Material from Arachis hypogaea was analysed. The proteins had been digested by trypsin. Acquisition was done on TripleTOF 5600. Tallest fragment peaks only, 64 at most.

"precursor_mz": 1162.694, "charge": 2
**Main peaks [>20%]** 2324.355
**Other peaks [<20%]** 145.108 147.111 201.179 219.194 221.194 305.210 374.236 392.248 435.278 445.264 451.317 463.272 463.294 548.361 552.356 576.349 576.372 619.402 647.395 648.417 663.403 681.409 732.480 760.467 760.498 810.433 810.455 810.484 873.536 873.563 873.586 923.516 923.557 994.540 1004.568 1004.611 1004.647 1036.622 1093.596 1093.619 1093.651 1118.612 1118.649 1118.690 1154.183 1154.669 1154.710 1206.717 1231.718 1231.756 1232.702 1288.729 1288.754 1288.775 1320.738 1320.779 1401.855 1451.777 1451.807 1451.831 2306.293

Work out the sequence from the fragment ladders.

The precursor, m/z 1162.694 with charge state 2+, has neutral mass 2323.373 Da.

y ladder as read from the C-terminus, with water plus a proton (19.018) as the base:
y1 451.317: +432.299 = K(+304.21)
y2 552.356: +101.039 = T
y3 681.409: +129.053 = E
y4 810.455: +129.046 = E
y6 1036.622: +226.167 = a mass that would fit L/I + L/I
y7 1093.651: +57.029 = G
y8 1206.717: +113.066 = L/I
y9 1320.779: +114.062 = N
y10 1451.807: +131.028 = M
Difference between MH+ and the last y ion: 872.57 = a gap (residues unknown)

Starting from a proton (1.007), the b series reads from the N-terminus:
b1 392.248: +391.241 = S with the terminal +304.21
b3 576.372: +184.124 = a gap that could be A + L/I
b4 647.395: +71.023 = A
b5 760.498: +113.103 = L/I
b6 873.563: +113.065 = L/I
b7 1004.611: +131.048 = M
b8 1118.649: +114.038 = N
b10 1288.754: +170.105 = a gap that could be A + V, or G + L/I
b11 1401.855: +113.101 = L/I

Given the precursor mass, the b ion at 1401.855 and the y ion at 810.455 break bonds that are 113.08 apart: L/I

Result: [iTRAQ8plex]-S<gap 184.124>ALLMNLGLLEETK[iTRAQ8plex], incomplete where a mass is shown. Any L could be I.

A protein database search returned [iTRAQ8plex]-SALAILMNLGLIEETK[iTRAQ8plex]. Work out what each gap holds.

The gap of 184.124 is AL, calculated 184.121.
Whole peptide: calculated 2323.365 Da, measured 2323.373.

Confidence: firm, 99%
Fragment ions:
intact tag	305.210
b1	392.248
b2-H2O	445.264
y1	451.317
a3	548.361
y2	552.356
b3	576.372
b4	647.395
y3-H2O	663.403
y3	681.409
b5	760.498
y4	810.455
b6	873.563
b7	1004.611
y6	1036.622
y7	1093.651
b8	1118.649
precursor-NH3²⁺	1154.183
y8	1206.717
b9	1231.756
b10	1288.754
y9	1320.779
b11	1401.855
y10	1451.807